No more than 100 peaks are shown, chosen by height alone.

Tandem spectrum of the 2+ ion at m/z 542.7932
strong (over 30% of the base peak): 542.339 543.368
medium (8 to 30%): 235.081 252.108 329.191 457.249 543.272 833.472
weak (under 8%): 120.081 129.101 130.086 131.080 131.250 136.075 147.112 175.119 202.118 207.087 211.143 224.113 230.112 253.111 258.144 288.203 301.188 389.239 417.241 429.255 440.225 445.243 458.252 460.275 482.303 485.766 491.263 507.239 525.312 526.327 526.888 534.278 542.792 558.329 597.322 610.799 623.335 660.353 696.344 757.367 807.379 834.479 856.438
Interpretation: NHPLYALEK, probability 99%
Matched intensity: 31%
Backbone bonds with an ion: 6 of 8
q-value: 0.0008
Protein match: XPC (Xeroderma Pigmentosum group C) DNA repair gene homolog (xpc-1, Q9N4C3)
Peaks accounted for:
m/z 129.101: y(1)-H2O
m/z 130.086: y(1)-NH3
m/z 136.075: Y immonium
m/z 147.112: y(1)
m/z 211.143: int. PL
m/z 224.113: a(2)
m/z 235.081: b(2)-NH3
m/z 252.108: b(2)
m/z 253.111: b(2) isotope
m/z 258.144: y(2)-H2O
m/z 389.239: y(3)
m/z 417.241: y(7)(2+)
m/z 445.243: int. PLYA
m/z 460.275: y(4)
m/z 485.766: y(8)(2+)
m/z 534.278: p-NH3(2+)
m/z 542.792: p(2+)
m/z 558.329: int. PLYAL
m/z 623.335: y(5)
m/z 696.344: b(6)
m/z 833.472: y(7)
m/z 834.479: y(7) isotope

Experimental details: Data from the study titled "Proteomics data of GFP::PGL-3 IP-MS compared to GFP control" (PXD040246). The biological material was derived from Caenorhabditis elegans. Sample details: material: embryos; treatment: heat stress (26 °C); extract: GFP-Trap immunoprecipitation. Digestion: trypsin. Setup: Orbitrap Exploris 480, HCD.